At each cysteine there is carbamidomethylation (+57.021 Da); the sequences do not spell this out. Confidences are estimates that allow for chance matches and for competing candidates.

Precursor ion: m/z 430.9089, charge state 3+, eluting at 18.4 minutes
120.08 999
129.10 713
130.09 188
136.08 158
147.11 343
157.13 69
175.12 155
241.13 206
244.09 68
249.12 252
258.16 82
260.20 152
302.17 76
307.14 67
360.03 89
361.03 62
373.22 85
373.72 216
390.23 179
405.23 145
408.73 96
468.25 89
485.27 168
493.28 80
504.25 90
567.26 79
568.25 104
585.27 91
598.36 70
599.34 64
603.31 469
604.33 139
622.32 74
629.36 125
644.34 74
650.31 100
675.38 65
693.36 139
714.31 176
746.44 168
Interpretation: KNEIIAEAM(ox)KK - 99%
Modifications: oxidation on M9
Backbone bonds with an ion: 5 of 10
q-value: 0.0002
Protein: DNA-directed RNA polymerase subunit beta' (rpoC, H9UF08)
Position in protein: 927-937
Neutral mass: 1289.705 Da
Residues whose order the peaks leave open: K1-I4, A8-K10
Matched peaks:
y1: 147.11
y4: 493.28
y5: 622.32
y6: 693.36
b4: 485.27
b5: 598.36
y1-H2O: 129.10
y1-NH3: 130.09
y6-CH4SO: 629.36
b4-NH3: 468.25

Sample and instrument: Sample organism: Fervidobacterium pennivorans DSM 9078. Sample conditions: strain: DSM 9078; genome: CP003260. The digesting enzyme was trypsin. Measured on Orbitrap Exploris 480.